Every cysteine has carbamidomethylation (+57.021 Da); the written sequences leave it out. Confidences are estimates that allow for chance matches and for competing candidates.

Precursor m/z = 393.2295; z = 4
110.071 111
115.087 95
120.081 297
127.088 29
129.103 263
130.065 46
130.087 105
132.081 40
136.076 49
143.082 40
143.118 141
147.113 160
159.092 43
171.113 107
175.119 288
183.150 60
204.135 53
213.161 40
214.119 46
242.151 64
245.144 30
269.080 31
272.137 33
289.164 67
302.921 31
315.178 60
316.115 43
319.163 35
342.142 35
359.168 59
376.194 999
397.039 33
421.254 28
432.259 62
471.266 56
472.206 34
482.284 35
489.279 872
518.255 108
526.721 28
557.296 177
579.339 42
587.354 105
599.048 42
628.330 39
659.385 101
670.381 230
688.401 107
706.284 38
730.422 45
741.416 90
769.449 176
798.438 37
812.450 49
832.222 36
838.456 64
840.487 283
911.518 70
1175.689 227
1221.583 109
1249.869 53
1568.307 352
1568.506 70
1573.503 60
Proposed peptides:
1) IKDEALVAAAVLSNR (99%)
Error: +0.2 ppm | Protein match: Chaperone protein ClpB (clpB, A0AAE6ITN5) | Neutral mass: 1568.889 Da
Peak annotations:
y3 376.19
y4 489.28
y1 175.12
b8 840.49
b6 670.38
b5 557.30
b7 769.45
VA-CO internal 143.12
VA internal 171.11
y6 659.39
AA-CO internal 115.09
b9 911.52
y2 289.16
VAA internal 242.15
y3-NH3 359.17
y4-H2O 471.27
AAA internal 214.12
y7 730.42
DEA internal 316.12
LV internal 213.16
AA internal 143.08
y2-NH3 272.14
y4²⁺ 245.14

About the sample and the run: Sample conditions: organism: Treponema phagedenis; material: cell pellet. Protease: trypsin. Measured on Q Exactive.